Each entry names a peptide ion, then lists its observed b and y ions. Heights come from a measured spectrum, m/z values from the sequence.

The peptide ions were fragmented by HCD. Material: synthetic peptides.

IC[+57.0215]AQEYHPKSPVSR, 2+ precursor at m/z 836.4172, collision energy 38
770.452 [999] = y7
907.511 [230] = y8
1070.574 [180] = y9
274.122 [140] = b2
545.304 [140] = y5
175.119 [120] = y1
458.272 [120] = y4
1199.617 [80] = y10
1398.712 [80] = y12
345.159 [60] = b3
673.399 [60] = y6
779.875 [60] = y13^2
454.259 [50] = y8^2
602.260 [50] = b5
1327.675 [50] = y11
262.151 [40] = y2
473.218 [40] = b4
765.324 [30] = b6
902.383 [30] = b7

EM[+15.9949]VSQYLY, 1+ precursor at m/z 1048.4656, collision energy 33
277.085 [999] = b2
376.154 [483] = b3
754.308 [269] = b6
463.186 [172] = b4
591.244 [172] = b5
295.165 [75] = y2
867.392 [43] = b7
182.081 [32] = y1
458.229 [32] = y3

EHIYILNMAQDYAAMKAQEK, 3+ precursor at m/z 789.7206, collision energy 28
994.484 [999] = y17^2
267.109 [979] = b2
380.193 [889] = b3
856.411 [589] = y15^2
1051.026 [529] = y18^2
912.953 [420] = y16^2
805.424 [400] = y7
543.256 [390] = b4
876.461 [390] = y8
656.340 [370] = b5
883.467 [350] = b7
147.113 [330] = y1
475.251 [310] = y4
1154.551 [280] = y10
769.424 [270] = b6
1014.508 [240] = b8
799.869 [230] = y14^2
1282.610 [200] = y11
520.266 [120] = y9^2
641.808 [90] = y11^2
734.387 [80] = y6
403.215 [70] = y7^2
442.237 [70] = b7^2
603.346 [70] = y5
677.327 [70] = y12^2

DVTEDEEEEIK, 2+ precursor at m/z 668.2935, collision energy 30
1121.484 [999] = y9
891.394 [816] = y7
215.103 [500] = b2
1020.437 [433] = y8
776.367 [183] = y6
147.113 [166] = y1
647.325 [150] = y5
260.197 [133] = y2
316.150 [133] = b3
518.282 [117] = y4
561.246 [117] = y9^2
389.239 [83] = y3

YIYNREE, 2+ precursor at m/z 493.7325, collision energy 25
710.310 [999] = y5
277.155 [180] = b2
547.247 [90] = y4
823.394 [90] = y6
355.659 [20] = y5^2
412.201 [10] = y6^2
433.204 [10] = y3
839.405 [10] = b6

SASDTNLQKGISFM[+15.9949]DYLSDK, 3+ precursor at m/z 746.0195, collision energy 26
1039.491 [999] = y18^2
740.346 [639] = y6
159.076 [559] = b2
1121.482 [430] = y9
938.461 [370] = y16^2
887.938 [270] = y15^2
995.975 [250] = y17^2
774.374 [220] = y13^2
887.382 [210] = y7
830.916 [200] = y14^2
349.172 [180] = y3
1002.485 [160] = b10
561.245 [150] = y9^2
625.319 [150] = y5
1034.450 [150] = y8
710.345 [140] = y12^2
1291.588 [110] = y11
517.729 [100] = y8^2
246.108 [90] = b3
689.310 [80] = b7
1115.569 [80] = b11
262.140 [70] = y2
361.135 [70] = b4
462.183 [60] = b5
462.256 [60] = y4
147.113 [50] = y1
501.746 [30] = b10^2
576.226 [20] = b6
601.804 [20] = b12^2
1234.566 [20] = y10
1419.682 [20] = y12

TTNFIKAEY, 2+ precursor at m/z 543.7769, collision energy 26
884.451 [999] = y7
203.103 [799] = b2
623.340 [589] = y5
182.081 [569] = y1
510.256 [450] = y4
770.408 [420] = y6
905.473 [300] = b8
464.214 [190] = b4
317.146 [150] = b3
442.729 [110] = y7^2
493.253 [100] = y8^2
776.430 [90] = b7
453.240 [70] = b8^2
577.298 [70] = b5
985.499 [50] = y8
311.124 [40] = y2
382.161 [40] = y3
385.708 [20] = y6^2
388.719 [10] = b7^2
705.393 [10] = b6

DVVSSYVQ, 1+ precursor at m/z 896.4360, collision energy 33
314.171 [999] = b3
215.103 [939] = b2
147.076 [559] = y1
246.145 [519] = y2
401.203 [220] = b4
409.208 [190] = y3
651.298 [110] = b6
488.235 [80] = b5
750.367 [20] = b7
496.240 [10] = y4
583.272 [10] = y5

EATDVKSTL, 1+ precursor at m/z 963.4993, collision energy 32
448.277 [999] = y4
417.162 [929] = b4
731.357 [559] = b7
516.230 [549] = b5
547.345 [220] = y5
832.405 [150] = b8
302.135 [140] = b3
201.087 [120] = b2
644.325 [120] = b6

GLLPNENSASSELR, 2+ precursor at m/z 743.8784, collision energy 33
602.284 [999] = y11^2
1203.560 [809] = y11
863.422 [330] = y8
992.464 [300] = y9
1106.507 [280] = y10
749.379 [250] = y7
591.310 [220] = y5
662.347 [180] = y6
171.113 [160] = b2
658.826 [130] = y12^2
175.119 [100] = y1
288.203 [80] = y2
504.278 [80] = y4
284.197 [50] = b3
417.246 [30] = y3
1316.644 [20] = y12
553.757 [10] = y10^2

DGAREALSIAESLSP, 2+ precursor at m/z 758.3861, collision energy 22
700.854 [999] = b14^2
203.103 [390] = y2
600.796 [270] = b12^2
1313.670 [260] = b13
116.071 [190] = y1
557.280 [150] = b11^2
657.338 [140] = b13^2
913.474 [130] = b9
1400.702 [130] = b14
1113.553 [100] = b11
713.358 [80] = b7
492.759 [60] = b10^2
984.511 [60] = b10
1200.585 [50] = b12
403.219 [30] = y4
603.298 [30] = y6
316.187 [20] = y3
457.241 [20] = b9^2
532.261 [20] = y5
600.274 [20] = b6
800.390 [20] = b8
803.415 [10] = y8

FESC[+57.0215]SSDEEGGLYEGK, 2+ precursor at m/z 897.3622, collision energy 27
1270.543 [999] = y12
277.118 [969] = b2
1517.606 [789] = y14
723.367 [729] = y7
1183.511 [689] = y11
204.134 [669] = y2
496.240 [669] = y4
1096.479 [480] = y10
333.177 [430] = y3
852.410 [430] = y8
759.307 [420] = y14^2
981.452 [370] = y9
364.150 [360] = b3
1430.574 [310] = y13
666.346 [200] = y6
715.791 [180] = y13^2
609.324 [140] = y5
524.181 [110] = b4
813.272 [100] = b7
1185.400 [90] = b11
1298.484 [90] = b12
611.213 [70] = b5
1071.357 [70] = b9
147.113 [60] = y1
942.315 [50] = b8
1590.590 [50] = b14
823.828 [40] = y15^2
1461.547 [40] = b13
698.245 [30] = b6
1128.379 [30] = b10
1646.649 [30] = y15
1647.612 [30] = b15

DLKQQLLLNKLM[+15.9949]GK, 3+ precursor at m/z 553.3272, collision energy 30
706.392 [999] = y6
715.432 [999] = y12^2
819.476 [899] = y7
613.330 [799] = b5
651.384 [799] = y11^2
726.414 [699] = b6
464.254 [500] = y4
363.711 [400] = b6^2
839.499 [400] = b7
351.170 [300] = y3
353.699 [300] = y6^2
410.241 [300] = y7^2
466.784 [300] = y8^2
592.349 [300] = y5
204.134 [200] = y2
229.118 [200] = b2
307.169 [200] = b5^2
420.253 [200] = b7^2
523.326 [200] = y9^2
587.355 [200] = y10^2
932.560 [200] = y8
147.113 [100] = y1
485.272 [100] = b4